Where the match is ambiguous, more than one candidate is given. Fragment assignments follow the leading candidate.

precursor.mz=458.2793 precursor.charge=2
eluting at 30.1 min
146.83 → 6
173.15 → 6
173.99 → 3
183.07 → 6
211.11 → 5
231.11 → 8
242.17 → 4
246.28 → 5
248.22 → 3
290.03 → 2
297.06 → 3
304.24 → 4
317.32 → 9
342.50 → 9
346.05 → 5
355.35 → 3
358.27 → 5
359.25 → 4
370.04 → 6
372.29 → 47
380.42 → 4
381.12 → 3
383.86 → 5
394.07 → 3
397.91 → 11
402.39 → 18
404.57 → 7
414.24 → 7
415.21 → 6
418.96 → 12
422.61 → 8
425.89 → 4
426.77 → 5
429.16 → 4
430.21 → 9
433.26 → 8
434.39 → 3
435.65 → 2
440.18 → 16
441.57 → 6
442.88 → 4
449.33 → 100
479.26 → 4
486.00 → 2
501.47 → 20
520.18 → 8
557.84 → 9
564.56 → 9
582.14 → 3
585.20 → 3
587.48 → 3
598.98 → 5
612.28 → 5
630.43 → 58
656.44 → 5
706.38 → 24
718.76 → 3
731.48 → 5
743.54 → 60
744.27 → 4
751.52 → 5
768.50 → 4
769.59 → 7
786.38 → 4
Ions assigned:
- 317.32: y3 +GLK
- 430.21: y4 +L
- 501.47: y5 +A
- 630.43: y6 +E
- 743.54: y7 +I
- 372.29: y7^2
- 173.15: b2 +AT
- 656.44: b7
- 769.59: b8 +L
- 751.52: b8-H2O
- 449.33: precursor-H2O^2
ID: ATIEALGLK (high, 99%)
Modifications: none
Calculated monoisotopic mass: 914.5437 Da
Precursor error: +0.4 ppm
Share of listed intensity explained: 51%
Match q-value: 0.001

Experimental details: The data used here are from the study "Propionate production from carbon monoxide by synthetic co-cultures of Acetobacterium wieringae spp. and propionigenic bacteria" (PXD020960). Species in the dataset: Acetobacterium wieringae and Anaerotignum neopropionicum DSM 3847. Recorded for this sample: strain: Acetobacterium wieringae strain JM + Anaerotignum neopropionicum DSM 3847; material: cell pellet; treatment: carbon monoxide with 20 mM acetate; medium: basal medium with 1 mM formate, 0.1 g/L yeast extract, 20 mM acetate, CO/N2/CO2 (50:30:20) headspace; time: day 15; extract: SDS lysate, in-gel trypsin digest; fraction: gel slice 4. Peptides were generated by digestion with trypsin. Fragmentation: CID; instrument: LTQ Orbitrap. Expect fragment mass errors of up to 0.5 m/z.